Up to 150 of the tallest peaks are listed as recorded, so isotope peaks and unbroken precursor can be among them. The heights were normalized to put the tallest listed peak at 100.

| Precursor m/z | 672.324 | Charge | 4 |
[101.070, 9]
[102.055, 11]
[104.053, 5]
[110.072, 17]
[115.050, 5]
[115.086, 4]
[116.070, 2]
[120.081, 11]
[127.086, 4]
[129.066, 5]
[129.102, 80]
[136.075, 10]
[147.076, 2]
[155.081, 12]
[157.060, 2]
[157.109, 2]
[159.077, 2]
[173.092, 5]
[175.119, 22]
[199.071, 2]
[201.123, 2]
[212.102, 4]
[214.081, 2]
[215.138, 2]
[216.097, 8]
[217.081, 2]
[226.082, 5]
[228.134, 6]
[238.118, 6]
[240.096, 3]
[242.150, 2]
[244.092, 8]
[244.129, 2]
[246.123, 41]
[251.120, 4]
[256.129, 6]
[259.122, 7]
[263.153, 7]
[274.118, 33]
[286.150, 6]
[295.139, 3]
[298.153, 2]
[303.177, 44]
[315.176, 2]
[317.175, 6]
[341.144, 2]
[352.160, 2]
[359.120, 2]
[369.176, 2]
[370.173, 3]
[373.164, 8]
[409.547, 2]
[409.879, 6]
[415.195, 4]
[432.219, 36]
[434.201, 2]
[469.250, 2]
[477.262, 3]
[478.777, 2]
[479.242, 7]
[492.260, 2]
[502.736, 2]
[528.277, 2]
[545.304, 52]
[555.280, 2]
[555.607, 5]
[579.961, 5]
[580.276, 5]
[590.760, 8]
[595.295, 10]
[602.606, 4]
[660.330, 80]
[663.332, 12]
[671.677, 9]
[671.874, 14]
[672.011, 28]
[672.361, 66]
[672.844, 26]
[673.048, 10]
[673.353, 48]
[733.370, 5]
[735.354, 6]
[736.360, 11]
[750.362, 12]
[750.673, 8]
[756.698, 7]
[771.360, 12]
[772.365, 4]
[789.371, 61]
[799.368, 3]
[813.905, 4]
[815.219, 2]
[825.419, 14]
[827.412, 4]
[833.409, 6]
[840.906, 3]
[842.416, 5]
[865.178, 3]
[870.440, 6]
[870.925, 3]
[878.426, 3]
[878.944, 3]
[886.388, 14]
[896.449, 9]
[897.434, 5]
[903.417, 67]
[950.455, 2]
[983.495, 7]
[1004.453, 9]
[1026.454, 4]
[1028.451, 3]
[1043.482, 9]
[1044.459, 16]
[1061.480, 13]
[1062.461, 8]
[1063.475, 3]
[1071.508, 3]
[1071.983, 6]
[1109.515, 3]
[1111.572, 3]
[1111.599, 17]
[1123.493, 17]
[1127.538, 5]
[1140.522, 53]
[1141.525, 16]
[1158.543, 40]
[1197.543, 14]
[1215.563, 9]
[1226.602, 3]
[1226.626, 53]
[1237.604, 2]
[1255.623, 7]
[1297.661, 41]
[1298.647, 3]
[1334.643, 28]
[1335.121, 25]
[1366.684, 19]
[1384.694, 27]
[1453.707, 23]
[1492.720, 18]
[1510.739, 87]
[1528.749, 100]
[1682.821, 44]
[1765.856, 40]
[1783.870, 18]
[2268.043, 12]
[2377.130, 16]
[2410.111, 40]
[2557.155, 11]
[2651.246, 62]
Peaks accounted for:
175.119 y1
303.177 y2
432.219 y3
545.304 y4
660.330 y5
789.371 y6
903.417 y7
1004.453 y8
502.736 y8++
1061.480 y9
1158.543 y10
1215.563 y11
274.118 b2
1111.599 b9
1226.626 b10
409.547 b10+++
1297.661 b11
1384.694 b12
736.360 b13++
1528.749 b14
1682.821 b16
1783.870 b17
595.295 b17+++
157.109 y1-H2O
286.150 y2-NH3
415.195 y3-NH3
528.277 y4-NH3
771.360 y6-H2O
886.388 y7-NH3
1043.482 y9-H2O
1044.459 y9-NH3
1140.522 y10-H2O
1197.543 y11-H2O
2268.043 y21-NH3
1366.684 b12-H2O
1453.707 b13-H2O
1510.739 b14-H2O
833.409 b16-NH3++
1765.856 b17-H2O
246.123 a2
127.086 internal-GP-CO
155.081 internal-GP
159.077 internal-AS
212.102 internal-GPG
216.097 internal-SQ
238.118 internal-PGT-H2O
242.150 internal-QL
244.092 internal-QD
256.129 internal-PGT
359.120 internal-NED
370.173 internal-PGTN
469.250 internal-PRSQ
101.070 imm. Q
102.055 imm. E
772.365 y6-H2O isotope
1141.525 y10-H2O isotope
Candidates, best first:
#1 SWKPRSQLQDASSGPGTNEDLEQR 99%
Formula: C111H176N36O42 | Calculated monoisotopic mass: 2685.2743 Da | Share of listed intensity explained: 59% | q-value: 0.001 | Protein: Gastrin (Gast, P48757) | Order not shown by the fragments: S1-W2, K3-Q9

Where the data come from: The specimen is from Mus musculus. Conditions of this sample: extract: 80% acetonitrile supernatant, HLB solid phase extraction, reduced and alkylated peptides. The peptides under study were measured in the absence of a protease digestion step. Measurements were performed with Q Exactive as the instrument.